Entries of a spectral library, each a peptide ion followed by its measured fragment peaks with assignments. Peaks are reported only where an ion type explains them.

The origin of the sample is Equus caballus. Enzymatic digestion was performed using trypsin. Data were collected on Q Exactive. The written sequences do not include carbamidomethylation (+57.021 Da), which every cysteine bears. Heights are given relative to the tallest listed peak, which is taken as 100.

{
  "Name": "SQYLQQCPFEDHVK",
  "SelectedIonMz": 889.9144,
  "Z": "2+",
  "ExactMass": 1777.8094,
  "peaks": [[130.087, 5, "y1-NH3"], [133.043, 5, "C(cam) immonium"], [136.076, 24, "Y immonium"], [147.113, 7, "y1"], [199.072, 9, "b2-NH3"], [209.139, 6, "int(HV-CO)"], [216.098, 100, "b2"], [237.135, 10, "int(HV)"], [242.150, 4, "int(LQ)"], [246.181, 5, "y2"], [249.160, 12, "int(YL-CO)"], [253.093, 4, "int(DH)"], [257.124, 4, "int(QQ)"], [277.155, 5, "int(YL)"], [352.161, 4, "int(DHV)"], [362.135, 3, "b3-NH3"], [379.161, 34, "b3"], [383.240, 16, "y3"], [405.214, 4, "int(QYL)"], [489.198, 7, "int(PFED)"], [492.245, 5, "b4"], [498.267, 8, "y4"], [626.258, 7, "int(PFEDH)"], [627.312, 4, "y5"], [725.328, 6, "int(PFEDHV)"], [853.418, 3, "y7-H2O"], [871.431, 19, "y7"], [1031.462, 6, "y8"], [1142.500, 8, "y9-NH3"], [1270.560, 7, "y10-NH3"], [1400.656, 4, "y11"]]
}
Confidence: confident, 99%